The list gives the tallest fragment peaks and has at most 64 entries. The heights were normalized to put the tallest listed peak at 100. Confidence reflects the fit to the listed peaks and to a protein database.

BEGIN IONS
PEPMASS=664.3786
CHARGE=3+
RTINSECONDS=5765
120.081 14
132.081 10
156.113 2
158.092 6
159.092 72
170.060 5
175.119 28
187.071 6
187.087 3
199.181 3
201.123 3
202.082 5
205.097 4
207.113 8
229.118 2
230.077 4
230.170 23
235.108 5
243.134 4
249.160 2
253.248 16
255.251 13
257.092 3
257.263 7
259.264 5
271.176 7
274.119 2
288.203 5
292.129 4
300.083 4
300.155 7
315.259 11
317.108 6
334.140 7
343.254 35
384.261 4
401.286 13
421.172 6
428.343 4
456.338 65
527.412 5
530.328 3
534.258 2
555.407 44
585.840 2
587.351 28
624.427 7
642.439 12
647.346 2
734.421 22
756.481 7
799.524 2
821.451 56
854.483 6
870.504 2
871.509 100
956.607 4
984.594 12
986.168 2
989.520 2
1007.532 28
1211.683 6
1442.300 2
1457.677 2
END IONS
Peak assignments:
y1 +R: 175.119
y2 +L: 288.203
y3 +L: 401.286
y4 +E: 530.328
y5 +G: 587.351
y6 +F: 734.421
y7 +S: 821.451
y8 +W: 1007.532
b1 +(tmt)-L: 343.254
b2 +L: 456.338
b3 +V: 555.407
b4 +S: 642.439
b5 +N: 756.481
b6 +D: 871.509
b7 +L: 984.594
y1-NH3: 158.092
y2-NH3: 271.176
y3-NH3: 384.261
y8-H2O: 989.520
b4-H2O: 624.427
b6-NH3: 854.483
a1: 315.259
a2: 428.343
a3: 527.412
internal-GE: 187.071
internal-DL-CO: 201.123
internal-SN: 202.082
internal-FG: 205.097
internal-SF-CO: 207.113
internal-DL: 229.118
internal-ND: 230.077
internal-SF: 235.108
internal-EL: 243.134
internal-WS: 274.119
internal-SFG: 292.129
internal-GEL: 300.155
internal-SND: 317.108
internal-FGE: 334.140
internal-SFGE: 421.172
Imm-F: 120.081
Imm-W: 159.092
tag ion: 230.170
ID: (tmt)-LLVSNDLWSFGELLR
Reliability: very strong, 99%
PTMs: a TMT 6/10/11-plex tag on the N-terminus
Elemental formula: C90[13C]4H148N21[15N]O25
Precursor mass error: +2.5 ppm
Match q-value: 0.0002
Observed mass: 1990.114 Da

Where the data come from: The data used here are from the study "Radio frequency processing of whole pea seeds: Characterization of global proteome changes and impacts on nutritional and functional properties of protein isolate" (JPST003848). Sample origin: Lathyrus oleraceus subsp. oleraceus. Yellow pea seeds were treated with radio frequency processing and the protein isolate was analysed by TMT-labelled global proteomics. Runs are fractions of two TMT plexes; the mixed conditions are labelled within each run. The sample: material: seed protein isolate. The protease used was trypsin. What were the spectra measured on? Q Exactive.